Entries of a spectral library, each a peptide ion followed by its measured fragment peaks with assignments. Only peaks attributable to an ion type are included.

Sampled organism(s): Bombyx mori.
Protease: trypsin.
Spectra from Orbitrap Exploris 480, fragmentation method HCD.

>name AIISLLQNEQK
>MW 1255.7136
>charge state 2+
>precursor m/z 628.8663
    147.113[13] y1
    157.134[100] a2
    173.129[10] internal IS-CO
    183.114[3] internal IS-H2O
    185.129[67] b2
    199.180[7] internal II-CO
    201.124[22] internal IS
    226.084[3] internal NE-H2O
    227.176[4] internal II
    242.150[6] internal LQ
    244.092[6] internal NE
    257.160[5] y2-H2O
    258.149[12] y2-NH3
    275.171[9] y2
    296.198[15] internal IIS-H2O
    298.214[9] b3
    314.210[9] internal IIS
    367.235[21] b4-H2O
    372.150[8] internal QNE
    385.247[11] b4
    386.204[7] y3-H2O
    404.214[6] y3
    480.318[4] b5-H2O
    485.233[5] internal LQNE
    498.330[4] b5
    501.234[7] y4-NH3
    518.257[21] y4
    646.316[26] y5
    742.377[4] y6-NH3
    759.402[49] y6
    855.457[3] y7-NH3
    872.486[25] y7
    942.490[10] y8-NH3
    959.519[67] y8
    1054.585[3] y9-H2O
    1055.575[4] y9-NH3
    1072.603[28] y9
ID confidence: 99%

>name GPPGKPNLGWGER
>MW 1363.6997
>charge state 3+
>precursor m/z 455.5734
    155.082[25] b2
    175.119[20] y1
    181.097[14] y3++
    283.177[15] internal PGK
    361.184[5] y3
    464.738[7] y8++
    528.783[5] y9++
    547.262[7] y4
    557.295[5] y10++
    597.311[5] y11-NH3++
    604.284[16] y5
    605.820[20] y11++
    831.413[10] y7
    928.465[100] y8
ID confidence: 99%

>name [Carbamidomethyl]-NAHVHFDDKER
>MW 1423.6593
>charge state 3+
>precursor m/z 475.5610
    172.072[19] b1
    175.119[100] y1
    215.114[33] a2
    274.148[32] y4++
    304.163[22] y2
    405.195[25] y6++
    432.258[37] y3
    473.724[44] y7++
    523.258[22] y8++
    547.281[41] y4
    591.785[22] y9++
    627.309[13] y10++
    662.318[57] y5
    809.379[47] y6
    946.440[52] y7
    1045.517[14] y8
ID confidence: 85%

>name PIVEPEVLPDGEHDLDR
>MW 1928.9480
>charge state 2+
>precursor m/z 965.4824
    175.119[11] y1
    183.150[67] a2
    185.166[2] internal IV-CO
    199.108[3] internal EP-CO
    201.124[3] internal VE-CO
    211.145[66] b2
    213.161[3] internal IV
    227.103[12] internal EP
    229.119[7] internal VE
    290.147[1] y2
    310.213[35] b3
    326.172[20] internal VEP
    338.135[3] internal EPE-H2O
    342.203[2] internal IVE
    356.147[1] internal EPE
    403.231[9] y3
    411.261[15] a4
    439.256[45] b4
    455.215[4] internal VEPE
    518.259[3] y4
    527.233[4] y9++
    536.308[4] b5
    583.778[2] y10++
    655.318[7] y5
    665.353[6] b6
    736.426[3] a7
    746.360[14] y13++
    764.425[7] b7
    801.875[4] y14-H2O++
    841.382[34] y7
    877.506[4] b8
    956.418[4] y8
    1035.452[2] y9-H2O
    1036.441[2] y9-NH3
    1053.463[74] y9
    1148.538[1] y10-H2O
    1166.547[26] y10
    1265.615[12] y11
    1376.648[1] y12-H2O
    1394.662[6] y12
    1473.703[4] y13-H2O
    1491.712[100] y13
    1602.751[6] y14-H2O
    1620.758[16] y14
    1719.832[12] y15
ID confidence: 99%